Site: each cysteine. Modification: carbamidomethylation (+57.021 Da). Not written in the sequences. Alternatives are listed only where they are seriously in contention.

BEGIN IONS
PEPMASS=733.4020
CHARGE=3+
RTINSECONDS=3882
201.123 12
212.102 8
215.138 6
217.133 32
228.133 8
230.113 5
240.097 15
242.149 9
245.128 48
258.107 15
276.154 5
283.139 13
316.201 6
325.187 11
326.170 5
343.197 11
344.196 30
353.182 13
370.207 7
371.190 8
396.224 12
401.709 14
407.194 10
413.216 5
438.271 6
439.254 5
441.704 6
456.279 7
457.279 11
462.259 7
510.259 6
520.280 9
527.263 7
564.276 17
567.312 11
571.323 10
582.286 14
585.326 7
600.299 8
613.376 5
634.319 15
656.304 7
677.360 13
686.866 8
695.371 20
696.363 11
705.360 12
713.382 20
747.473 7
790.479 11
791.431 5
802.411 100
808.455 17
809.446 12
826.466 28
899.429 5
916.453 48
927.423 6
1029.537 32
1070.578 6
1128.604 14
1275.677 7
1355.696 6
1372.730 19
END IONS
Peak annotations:
276.154 → y(2) +EK
407.194 → y(3) +M
520.280 → y(4) +L
634.319 → y(5) +N
705.360 → y(6) +A
353.182 → y(6)(2+)
802.411 → y(7) +P
401.709 → y(7)(2+)
916.453 → y(8) +N
1029.537 → y(9) +L
1128.604 → y(10) +V
1275.677 → y(11) +F
1372.730 → y(12) +P
686.866 → y(12)(2+)
258.107 → b(2) +EQ
371.190 → b(3) +L
600.299 → b(5) +QT
713.382 → b(6) +L
826.466 → b(7) +I
1070.578 → b(9) +PF
899.429 → y(8)-17
1355.696 → y(12)-17
791.431 → y(14)-17(2+)
240.097 → b(2)-18
582.286 → b(5)-18
695.371 → b(6)-18
808.455 → b(7)-18
809.446 → b(7)-17
230.113 → a(2)
343.197 → a(3)
212.102 → internal NP
215.138 → internal TL
217.133 → internal PF-28
228.133 → internal LN
242.149 → internal QL
245.128 → internal PF
283.139 → internal NPA
325.187 → internal LNP
344.196 → internal PFV
370.207 → internal QLQ
396.224 → internal LNPA
456.279 → internal LQTL
457.279 → internal IPFV
527.263 → internal PANLM
571.323 → internal PFVLN
656.304 → internal PANLME
Peptide: EQLQTLIPFVLNPANLMEK
P(correct): 99%
Precursor mass error: +1.1 ppm
Bonds covered: 15 of 18
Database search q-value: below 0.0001
From protein: Atlastin GTPase 3 (ATL3, A0A8C0RFK5)
Taxon: Canis lupus
Neutral mass: 2197.184 Da
Residues whose order the peaks leave open: E1-Q2, Q4-T5, E18-K19

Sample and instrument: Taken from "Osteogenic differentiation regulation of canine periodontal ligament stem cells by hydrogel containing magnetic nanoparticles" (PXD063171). Source organism: Canis lupus lupus. Sample details: material: periodontal ligament stem cells. The digestion used trypsin. These spectra were measured on Q Exactive.